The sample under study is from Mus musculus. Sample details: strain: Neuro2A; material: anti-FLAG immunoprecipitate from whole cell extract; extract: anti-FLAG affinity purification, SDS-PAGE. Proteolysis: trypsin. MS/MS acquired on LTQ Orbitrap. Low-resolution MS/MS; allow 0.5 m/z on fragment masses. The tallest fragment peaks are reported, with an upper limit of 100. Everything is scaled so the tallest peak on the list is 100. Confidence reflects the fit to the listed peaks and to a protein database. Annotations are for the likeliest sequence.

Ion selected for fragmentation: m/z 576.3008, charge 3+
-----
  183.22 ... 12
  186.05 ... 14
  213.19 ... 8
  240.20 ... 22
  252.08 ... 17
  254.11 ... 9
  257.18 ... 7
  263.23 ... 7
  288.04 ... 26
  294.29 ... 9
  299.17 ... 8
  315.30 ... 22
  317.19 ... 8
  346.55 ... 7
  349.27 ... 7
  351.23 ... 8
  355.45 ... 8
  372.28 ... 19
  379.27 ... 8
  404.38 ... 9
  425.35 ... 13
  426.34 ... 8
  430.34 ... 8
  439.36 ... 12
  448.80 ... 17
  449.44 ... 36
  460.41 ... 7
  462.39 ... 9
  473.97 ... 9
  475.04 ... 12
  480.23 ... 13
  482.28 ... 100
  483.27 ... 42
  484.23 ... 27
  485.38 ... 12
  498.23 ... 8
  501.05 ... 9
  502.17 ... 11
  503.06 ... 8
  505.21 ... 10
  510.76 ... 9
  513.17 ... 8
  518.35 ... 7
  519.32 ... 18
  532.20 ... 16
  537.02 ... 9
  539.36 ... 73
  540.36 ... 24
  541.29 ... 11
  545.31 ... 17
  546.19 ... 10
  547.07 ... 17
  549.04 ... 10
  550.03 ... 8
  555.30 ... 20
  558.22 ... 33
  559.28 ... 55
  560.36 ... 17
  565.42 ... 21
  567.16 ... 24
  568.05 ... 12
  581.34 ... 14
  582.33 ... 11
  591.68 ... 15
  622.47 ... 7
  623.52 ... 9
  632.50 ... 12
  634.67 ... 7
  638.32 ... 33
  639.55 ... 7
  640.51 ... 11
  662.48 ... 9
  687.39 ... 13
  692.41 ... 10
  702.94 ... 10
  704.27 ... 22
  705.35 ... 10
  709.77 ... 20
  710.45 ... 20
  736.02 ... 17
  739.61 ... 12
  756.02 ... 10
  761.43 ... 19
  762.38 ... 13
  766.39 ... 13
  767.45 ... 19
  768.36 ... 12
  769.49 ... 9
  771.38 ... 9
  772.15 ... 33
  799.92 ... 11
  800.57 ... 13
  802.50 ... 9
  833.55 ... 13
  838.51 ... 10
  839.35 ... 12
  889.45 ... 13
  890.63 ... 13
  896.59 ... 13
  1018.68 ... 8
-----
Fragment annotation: 425.35 y3 +HIR | 482.28 y4 +G | 581.34 y5 +V | 838.51 y7 +EQ | 736.02 y12++ | 771.38 y13++ +A | 257.18 b2 +[Carbamidomethyl]-KA | 372.28 b3 +D | 519.32 b4 +M[Oxidation] | 761.43 b6 +LE | 889.45 b7 +K | 1018.68 b8 +E | 623.52 b10++ +QV | 518.35 b13+++ +GHI | 692.41 y6-NH3 | 539.36 y9-H2O++ | 240.20 b2-NH3 | 483.27 y4 iso1
Plausible peptides:
1. [Carbamidomethyl]-KADM[Oxidation]LEKEQVGHIR (strong)
Modified residues: carbamidomethylation on the N-terminus and oxidation on M4
Elemental formula: C72H123N23O24S
Theoretical neutral mass: 1725.8832 Da
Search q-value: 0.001
Protein match: Serine/threonine-protein kinase 38 (Stk38, Q91VJ4)
Protein's organism: Mus musculus
Residues the ladder does not order: L5-E6, H12-I13